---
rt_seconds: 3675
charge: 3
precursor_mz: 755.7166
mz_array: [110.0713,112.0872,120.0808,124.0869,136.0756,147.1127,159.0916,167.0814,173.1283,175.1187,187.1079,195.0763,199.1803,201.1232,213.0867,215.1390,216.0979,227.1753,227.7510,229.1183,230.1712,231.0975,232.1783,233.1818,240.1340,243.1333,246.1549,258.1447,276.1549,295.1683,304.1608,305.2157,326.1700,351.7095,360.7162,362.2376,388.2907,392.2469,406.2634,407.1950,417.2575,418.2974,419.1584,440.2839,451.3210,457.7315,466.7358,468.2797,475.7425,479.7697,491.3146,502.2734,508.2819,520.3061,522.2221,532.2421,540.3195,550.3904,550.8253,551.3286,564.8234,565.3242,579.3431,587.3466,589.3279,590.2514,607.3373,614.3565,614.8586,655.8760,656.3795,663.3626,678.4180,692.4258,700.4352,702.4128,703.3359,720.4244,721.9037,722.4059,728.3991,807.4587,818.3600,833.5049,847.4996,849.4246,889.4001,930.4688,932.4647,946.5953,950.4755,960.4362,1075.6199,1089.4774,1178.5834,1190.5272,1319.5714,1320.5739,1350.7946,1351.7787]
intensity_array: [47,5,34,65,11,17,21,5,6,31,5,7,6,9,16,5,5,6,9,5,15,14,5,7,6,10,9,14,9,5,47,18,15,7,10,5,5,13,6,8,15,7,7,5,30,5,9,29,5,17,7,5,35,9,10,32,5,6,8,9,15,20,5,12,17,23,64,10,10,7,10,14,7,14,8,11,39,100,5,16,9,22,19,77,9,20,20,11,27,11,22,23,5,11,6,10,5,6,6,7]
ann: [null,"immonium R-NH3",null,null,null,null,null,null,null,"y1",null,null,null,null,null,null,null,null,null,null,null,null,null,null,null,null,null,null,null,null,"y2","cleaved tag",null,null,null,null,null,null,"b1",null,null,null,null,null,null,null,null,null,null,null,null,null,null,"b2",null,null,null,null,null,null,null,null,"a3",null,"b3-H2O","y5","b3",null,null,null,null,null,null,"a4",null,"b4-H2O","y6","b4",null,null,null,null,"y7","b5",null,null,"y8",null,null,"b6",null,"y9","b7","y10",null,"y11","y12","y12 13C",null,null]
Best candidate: (tmtpro)-TNSIILETEAADLGNDER (very likely, 90%)
Monoisotopic mass: 2264.1457 Da; Share of listed intensity explained: 38%; Bond coverage: 15 of 17

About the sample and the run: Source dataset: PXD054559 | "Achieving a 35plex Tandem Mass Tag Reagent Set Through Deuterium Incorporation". The sample originates from Homo sapiens. Recorded for this sample: material: cells. Protein digestion was performed with trypsin. Fragmentation: HCD.